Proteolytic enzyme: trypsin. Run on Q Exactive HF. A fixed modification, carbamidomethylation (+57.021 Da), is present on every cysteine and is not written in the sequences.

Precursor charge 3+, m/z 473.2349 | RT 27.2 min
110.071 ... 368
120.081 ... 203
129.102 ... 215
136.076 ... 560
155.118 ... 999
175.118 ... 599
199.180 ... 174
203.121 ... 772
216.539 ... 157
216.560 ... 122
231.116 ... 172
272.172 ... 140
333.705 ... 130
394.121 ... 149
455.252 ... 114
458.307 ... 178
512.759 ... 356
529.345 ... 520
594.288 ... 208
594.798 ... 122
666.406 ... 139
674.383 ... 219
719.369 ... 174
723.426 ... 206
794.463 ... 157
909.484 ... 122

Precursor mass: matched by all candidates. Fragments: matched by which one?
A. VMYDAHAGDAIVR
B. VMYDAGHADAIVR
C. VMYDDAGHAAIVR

It is C, VMYDDAGHAAIVR.

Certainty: secure, 99%
Annotated peaks:
110.071	H immonium
136.076	Y immonium
175.118	y1
203.121	a2
231.116	b2
333.705	y6^2
394.121	internal-YDD
455.252	y9^2
458.307	y4
512.759	y10^2
529.345	y5
594.288	y11^2
666.406	y6
723.426	y7
794.463	y8
909.484	y9